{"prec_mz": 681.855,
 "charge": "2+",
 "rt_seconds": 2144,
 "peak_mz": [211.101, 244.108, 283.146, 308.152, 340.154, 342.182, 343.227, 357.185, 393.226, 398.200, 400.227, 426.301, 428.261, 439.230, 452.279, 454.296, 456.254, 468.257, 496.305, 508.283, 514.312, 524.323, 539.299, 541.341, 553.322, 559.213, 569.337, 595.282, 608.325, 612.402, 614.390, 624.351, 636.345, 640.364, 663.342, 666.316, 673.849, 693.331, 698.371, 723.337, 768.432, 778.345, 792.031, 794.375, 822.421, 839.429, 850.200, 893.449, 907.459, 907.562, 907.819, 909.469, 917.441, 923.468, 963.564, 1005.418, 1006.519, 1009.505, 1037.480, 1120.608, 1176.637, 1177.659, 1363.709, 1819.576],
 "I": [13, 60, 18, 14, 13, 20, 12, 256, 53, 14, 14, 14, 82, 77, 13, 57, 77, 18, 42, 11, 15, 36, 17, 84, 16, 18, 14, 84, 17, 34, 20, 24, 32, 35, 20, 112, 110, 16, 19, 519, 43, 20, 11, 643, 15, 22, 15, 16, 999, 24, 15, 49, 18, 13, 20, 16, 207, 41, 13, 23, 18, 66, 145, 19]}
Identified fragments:
  393.226 y3
  595.282 y5
  666.316 y6
  723.337 y7
  794.375 y8
  907.459 y9
  1006.519 y10
  1176.637 y12
  244.108 b2
  357.185 b3
  456.254 b4
  569.337 b5
  768.432 b8
  428.261 a4
Proposed peptide: WGLVIAGASDFAR (99%)
Calculated mass: 1361.7092 Da; Share of listed intensity explained: 69%; Backbone bonds with an ion: 9 of 12; Protein's organism: Periconia digitata

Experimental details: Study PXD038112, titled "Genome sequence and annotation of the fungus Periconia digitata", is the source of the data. This sample is of Periconia digitata origin. Experimental condition: strain: Y3 (CNCM I-4278); material: mycelium. Enzyme: trypsin. The spectra were recorded on timsTOF Pro.